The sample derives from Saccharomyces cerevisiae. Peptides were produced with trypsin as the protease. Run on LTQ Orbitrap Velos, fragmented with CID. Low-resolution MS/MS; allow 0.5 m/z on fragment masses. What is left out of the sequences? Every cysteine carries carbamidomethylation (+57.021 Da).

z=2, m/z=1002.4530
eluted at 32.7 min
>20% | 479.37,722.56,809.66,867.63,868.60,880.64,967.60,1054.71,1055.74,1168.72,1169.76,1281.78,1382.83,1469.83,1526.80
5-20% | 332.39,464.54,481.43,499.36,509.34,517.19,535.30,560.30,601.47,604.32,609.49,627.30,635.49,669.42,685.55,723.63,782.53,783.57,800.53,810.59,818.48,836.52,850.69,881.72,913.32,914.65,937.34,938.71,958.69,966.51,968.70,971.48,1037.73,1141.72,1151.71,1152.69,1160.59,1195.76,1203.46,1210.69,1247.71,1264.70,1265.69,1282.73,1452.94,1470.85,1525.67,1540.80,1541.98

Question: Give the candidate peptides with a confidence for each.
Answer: SCDTASTLNSSASSGVFANK [very strong, 99%]

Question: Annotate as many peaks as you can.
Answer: y3 332.39 | y4 479.37 | y6 635.49 | y7 722.56 | y8 809.66 | y9 880.64 | y10 967.60 | y11 1054.71 | y12 1168.72 | y13 1281.78 | y14 1382.83 | y15 1469.83 | y16 1540.80 | b5 535.30 | b8 836.52 | b12 1195.76 | b16 1525.67 | y12-NH3 1151.71 | b5-H2O 517.19 | b6-H2O 604.32 | b8-H2O 818.48 | y13-NH3 or b13-H2O 1264.70 | y7 M+1 723.63 | y8 M+1 810.59 | y9 M+1 881.72 | y10 M+1 968.70 | y11 M+1 1055.74 | y12-NH3 M+1 1152.69 | y12 M+1 1169.76 | y15 M+1 1470.85 | y16 M+1 1541.98

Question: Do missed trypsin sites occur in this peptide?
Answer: The peptide contains none.